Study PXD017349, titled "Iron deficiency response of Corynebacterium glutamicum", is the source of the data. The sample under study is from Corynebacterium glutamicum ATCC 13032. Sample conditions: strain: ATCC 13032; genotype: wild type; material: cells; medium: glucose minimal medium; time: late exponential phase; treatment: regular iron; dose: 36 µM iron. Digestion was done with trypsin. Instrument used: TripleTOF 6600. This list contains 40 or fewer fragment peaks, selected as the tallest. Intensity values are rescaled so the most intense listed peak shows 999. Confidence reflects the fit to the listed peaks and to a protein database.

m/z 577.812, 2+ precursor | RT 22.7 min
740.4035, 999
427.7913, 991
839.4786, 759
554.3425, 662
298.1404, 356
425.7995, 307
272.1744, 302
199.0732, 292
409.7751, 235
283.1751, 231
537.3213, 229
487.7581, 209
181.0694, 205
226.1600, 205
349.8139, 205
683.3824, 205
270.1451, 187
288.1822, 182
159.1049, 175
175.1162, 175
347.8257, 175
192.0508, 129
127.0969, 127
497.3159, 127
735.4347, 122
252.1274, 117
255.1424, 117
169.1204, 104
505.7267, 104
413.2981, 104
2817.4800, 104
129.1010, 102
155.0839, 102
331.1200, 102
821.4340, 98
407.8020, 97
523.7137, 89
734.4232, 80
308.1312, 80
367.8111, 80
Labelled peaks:
  175.12 y1
  199.07 b2-H2O
  255.14 y2-NH3
  272.17 y2
  283.18 int GPK
  298.14 b3-H2O
  497.32 y4
  537.32 y5-NH3
  554.34 y5
  683.38 y6
  740.40 y7
  839.48 y8
Best candidate: (+42.01)-SSVVGEGPKPR, high, 99%
Modified residues: acetylation on the N-terminus
Chemical formula: C49H83N15O17
Theoretical neutral mass: 1153.6091 Da
Explained intensity: 48%
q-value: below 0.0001
Source protein: Coenzyme F420-dependent N5,N10-methylene tetrahydromethanopterin reductase and related flavin-dependent oxidoreductases (Cgl2944, Q8NLJ8)
Protein positions: 2-12
Measured neutral mass: 1153.609 Da
Residues the ladder does not order: S1-V3, P8-K9